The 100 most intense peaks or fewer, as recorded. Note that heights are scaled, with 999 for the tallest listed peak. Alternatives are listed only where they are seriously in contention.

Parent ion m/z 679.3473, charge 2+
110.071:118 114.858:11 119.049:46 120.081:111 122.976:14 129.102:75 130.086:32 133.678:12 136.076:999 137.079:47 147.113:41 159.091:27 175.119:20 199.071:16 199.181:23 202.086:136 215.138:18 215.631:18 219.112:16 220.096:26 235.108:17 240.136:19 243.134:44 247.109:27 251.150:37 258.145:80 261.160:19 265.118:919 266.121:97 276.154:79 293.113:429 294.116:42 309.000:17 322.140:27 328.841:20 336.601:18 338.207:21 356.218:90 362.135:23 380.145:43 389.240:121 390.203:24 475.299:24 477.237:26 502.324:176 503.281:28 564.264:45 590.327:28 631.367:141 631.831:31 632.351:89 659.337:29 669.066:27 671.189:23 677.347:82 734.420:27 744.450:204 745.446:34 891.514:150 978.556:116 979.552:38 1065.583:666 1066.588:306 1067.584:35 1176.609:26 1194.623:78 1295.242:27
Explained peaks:
y1: 147.113
y2: 276.154
y3: 389.240
y4: 502.324
y5: 631.367
y6: 744.450
y7: 891.514
y8: 978.556
y9: 1065.583
y10: 1194.623
b2: 293.113
b3: 380.145
y1-18: 129.102
y1-17: 130.086
y2-18: 258.145
y10-18: 1176.609
b3-18: 362.135
a2: 265.118
internal LE-28: 215.138
internal SF: 235.108
internal LE: 243.134
internal FL: 261.160
internal SSF: 322.140
internal LEL-18: 338.207
internal LEL: 356.218
internal FLE: 390.203
internal SFLE: 477.237
immonium F: 120.081
immonium Y: 136.076
immonium Y 13C: 137.079
a2 13C: 266.121
b2 13C: 294.116
y8 13C: 979.552
y9 13C: 1066.588
y9 13C2: 1067.584
Possible peptides:
  YESSFLELLEK (confidence 99%)
Molecular formula: C63H96N12O21 | Theoretical neutral mass: 1356.6813 Da | Matched intensity: 83% | Protein match: Surfactant-associated protein 2 (SFTA2, Q6UW10) | Position in protein: 40-50 | Taxon: Homo sapiens | Neutral mass: 1356.680 Da | Residues the ladder does not order: none

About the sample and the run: The sample under study is from Homo sapiens. Spectra were acquired by HCD fragmentation.